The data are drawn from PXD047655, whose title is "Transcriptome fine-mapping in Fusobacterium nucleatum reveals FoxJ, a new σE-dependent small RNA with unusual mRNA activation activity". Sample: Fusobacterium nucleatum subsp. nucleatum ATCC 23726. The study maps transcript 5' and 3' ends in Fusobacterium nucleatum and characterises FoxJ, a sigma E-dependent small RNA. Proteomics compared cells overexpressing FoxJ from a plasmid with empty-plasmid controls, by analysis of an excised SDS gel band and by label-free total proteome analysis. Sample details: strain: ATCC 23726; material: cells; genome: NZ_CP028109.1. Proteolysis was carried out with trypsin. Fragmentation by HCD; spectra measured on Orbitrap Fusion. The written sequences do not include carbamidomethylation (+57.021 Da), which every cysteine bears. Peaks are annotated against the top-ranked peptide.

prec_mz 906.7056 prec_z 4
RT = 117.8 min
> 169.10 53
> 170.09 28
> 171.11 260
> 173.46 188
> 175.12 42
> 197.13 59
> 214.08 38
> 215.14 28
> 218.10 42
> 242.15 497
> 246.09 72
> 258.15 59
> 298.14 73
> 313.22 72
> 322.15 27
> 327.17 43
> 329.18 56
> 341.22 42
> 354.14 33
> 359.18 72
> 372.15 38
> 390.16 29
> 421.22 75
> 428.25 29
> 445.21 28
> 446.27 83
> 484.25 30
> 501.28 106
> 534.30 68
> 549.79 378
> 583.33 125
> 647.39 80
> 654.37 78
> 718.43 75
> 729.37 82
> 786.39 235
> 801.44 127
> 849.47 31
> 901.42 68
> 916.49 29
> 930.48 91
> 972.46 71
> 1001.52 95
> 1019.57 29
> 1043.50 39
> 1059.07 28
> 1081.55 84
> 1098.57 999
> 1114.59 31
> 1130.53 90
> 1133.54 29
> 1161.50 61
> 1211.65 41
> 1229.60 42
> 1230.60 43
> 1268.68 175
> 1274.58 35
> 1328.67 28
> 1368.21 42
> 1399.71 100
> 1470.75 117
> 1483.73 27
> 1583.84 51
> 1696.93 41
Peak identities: 175.12: y1 +R, 446.27: y4 +GTL, 583.33: y5 +H, 654.37: y6 +A, 801.44: y7 +F, 930.48: y8 +E, 1001.52: y9 +A, 1098.57: y10 +P, 549.79: y10++, 1211.65: y11 +I, 1268.68: y12 +G, 1399.71: y13 +M, 1470.75: y14 +A, 1583.84: y15 +L, 1696.93: y16 +L, 1059.07: y20++, 171.11: b2 +GI, 242.15: b3 +A, 341.22: b4 +V, 428.25: b5 +S, 1081.55: y10-NH3, 1114.59: y21-NH3++, 313.22: a4, 169.10: PA internal, 197.13: TL-H2O internal, 215.14: TL internal, 258.15: AVS internal, 298.14: PAE internal, 322.15: PSH internal, 329.18: SLQ internal, 421.22: PSHV internal, 445.21: PAEF internal, 534.30: PSHVL internal, 647.39: PSHVLL internal
Suggested sequence: GIAVSSGSACSSDSLQPSHVLLAMGIPAEFAHGTLR
Estimated probability: 99%
Mods: only the fixed ones; Molecular formula: C155H251N45O51S2; Calculated monoisotopic mass: 3622.7872 Da; Mass error: +1.7 ppm; Share of listed intensity explained: 70%; Bonds covered: 19 of 35; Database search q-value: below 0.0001; Protein: Cysteine desulfurase (nifS, D5RE20); Location: 315-350; Observed mass: 3622.793 Da